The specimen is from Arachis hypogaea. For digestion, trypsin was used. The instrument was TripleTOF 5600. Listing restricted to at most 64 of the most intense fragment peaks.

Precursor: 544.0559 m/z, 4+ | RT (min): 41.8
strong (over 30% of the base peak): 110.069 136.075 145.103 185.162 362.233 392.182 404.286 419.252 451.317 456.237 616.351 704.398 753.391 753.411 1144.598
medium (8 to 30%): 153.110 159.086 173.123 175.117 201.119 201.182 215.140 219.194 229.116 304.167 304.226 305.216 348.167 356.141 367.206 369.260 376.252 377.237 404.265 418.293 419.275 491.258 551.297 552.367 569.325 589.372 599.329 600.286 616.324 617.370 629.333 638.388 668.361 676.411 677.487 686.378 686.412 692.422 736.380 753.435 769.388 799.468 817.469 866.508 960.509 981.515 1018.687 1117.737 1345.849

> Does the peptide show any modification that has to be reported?
Yes. To report: an iTRAQ 8-plex tag on the N-terminus.

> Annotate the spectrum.
419.252 -> b(2) | 136.075 -> imm Y | 616.351 -> y(5) | 110.069 -> imm H | 362.233 -> b(1) | 392.182 -> int IYD | 704.398 -> b(5) | 753.391 -> y(6) | 686.378 -> b(5)-H2O | 629.333 -> y(10)++ | 175.117 -> y(1) | 817.469 -> b(6) | 799.468 -> b(6)-H2O | 491.258 -> y(8)++ | 981.515 -> y(8) | 304.167 -> y(2) | 736.380 -> y(6)-NH3

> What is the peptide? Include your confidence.
[iTRAQ8plex]-GGPTSLVIYDIHALQER - firm

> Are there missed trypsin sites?
Count: 0.

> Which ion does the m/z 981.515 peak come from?
Peak at m/z 981.515, assigned y(8): the last 8 residues (DIHALQER), charge 1+.

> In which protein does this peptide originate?
ribose-phosphate diphosphokinase (Ahy_A07g031394, A0A444YEU5), residues 140 to 156 (other genes whose proteins hold it: 1).

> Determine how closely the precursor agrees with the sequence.
The m/z calculates to 544.0534, so the error is +4.6 ppm.